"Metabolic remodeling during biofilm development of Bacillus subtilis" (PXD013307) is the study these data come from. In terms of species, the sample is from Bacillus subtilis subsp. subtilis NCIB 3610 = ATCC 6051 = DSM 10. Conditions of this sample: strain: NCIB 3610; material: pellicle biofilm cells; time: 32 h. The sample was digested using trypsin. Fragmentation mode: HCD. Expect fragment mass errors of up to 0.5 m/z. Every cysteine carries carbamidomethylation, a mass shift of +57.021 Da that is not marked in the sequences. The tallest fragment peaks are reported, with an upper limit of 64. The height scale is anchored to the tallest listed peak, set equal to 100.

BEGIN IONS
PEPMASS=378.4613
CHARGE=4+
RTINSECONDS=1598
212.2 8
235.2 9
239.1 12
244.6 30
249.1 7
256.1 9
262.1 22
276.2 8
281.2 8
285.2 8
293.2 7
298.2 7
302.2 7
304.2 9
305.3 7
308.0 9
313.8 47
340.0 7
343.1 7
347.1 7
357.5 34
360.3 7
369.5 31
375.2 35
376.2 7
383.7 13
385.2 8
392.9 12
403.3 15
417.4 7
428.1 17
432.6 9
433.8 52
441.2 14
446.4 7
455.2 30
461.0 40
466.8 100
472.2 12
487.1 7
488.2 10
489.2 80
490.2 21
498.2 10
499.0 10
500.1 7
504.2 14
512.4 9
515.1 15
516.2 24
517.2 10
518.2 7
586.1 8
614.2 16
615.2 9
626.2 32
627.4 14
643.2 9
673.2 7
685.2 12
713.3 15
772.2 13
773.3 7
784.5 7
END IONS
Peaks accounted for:
ion	m/z
y2	262.1
y3	375.2
y4	489.2
y5	626.2
y5++	313.8
y6	713.3
y6++	357.5
y7	784.5
y7++	392.9
y11+++	433.8
y12+++	466.8
y4-NH3	472.2
y3 iso1	376.2
y4 iso1	490.2
y5 iso1	627.4
Top candidate: LVRFPNASHNLSR, very strong, 99%
Chemical formula: C66H107N23O18
Calculated monoisotopic mass: 1509.8164 Da
Precursor error: -0.2 ppm
Explained intensity: 46%
Bonds covered: 8 of 12
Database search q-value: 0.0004
Protein: Uncharacterized peptidase YuxL (yuxL, P39839)
Protein positions: 623-635
Precursor neutral mass: 1509.816 Da